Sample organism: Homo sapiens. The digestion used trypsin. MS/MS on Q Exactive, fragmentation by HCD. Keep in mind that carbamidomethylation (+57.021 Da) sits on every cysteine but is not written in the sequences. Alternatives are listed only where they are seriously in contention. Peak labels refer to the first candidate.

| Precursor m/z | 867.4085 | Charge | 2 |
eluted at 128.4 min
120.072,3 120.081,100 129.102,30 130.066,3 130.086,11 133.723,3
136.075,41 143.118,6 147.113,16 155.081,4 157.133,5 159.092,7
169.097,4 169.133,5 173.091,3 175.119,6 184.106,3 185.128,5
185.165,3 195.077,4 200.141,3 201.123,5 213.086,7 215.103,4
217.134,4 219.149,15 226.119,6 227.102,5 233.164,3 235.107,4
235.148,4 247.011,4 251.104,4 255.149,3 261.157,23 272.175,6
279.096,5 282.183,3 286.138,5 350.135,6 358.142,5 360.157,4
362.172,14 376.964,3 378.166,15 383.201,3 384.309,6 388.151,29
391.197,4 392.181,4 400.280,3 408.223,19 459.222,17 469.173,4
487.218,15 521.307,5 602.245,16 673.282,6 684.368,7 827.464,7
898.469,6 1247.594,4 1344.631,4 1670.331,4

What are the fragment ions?
147.113 y1; 261.157 y2; 408.223 y3; 521.307 y4; 684.368 y5; 898.469 y7; 1247.594 y10; 388.151 b3; 487.218 b4; 602.245 b5; 673.282 b6; 129.102 y1-H2O; 130.086 y1-NH3; 391.197 y3-NH3; 213.086 a2; 360.157 a3; 459.222 a4; 215.103 int VD; 235.107 int AY; 251.104 int DY-CO; 279.096 int DY; 286.138 int VDA; 350.135 int DAY; 362.172 int FVD; 378.166 int YVD; 392.181 int DYI; 120.081 F immonium; 136.075 Y immonium

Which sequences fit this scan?
[Gln->pyro-Glu]-QEFVDAYVDYIFNK (99%)

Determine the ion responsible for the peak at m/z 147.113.
That peak, m/z 147.113, is y1: the last residue (K), charge 1+.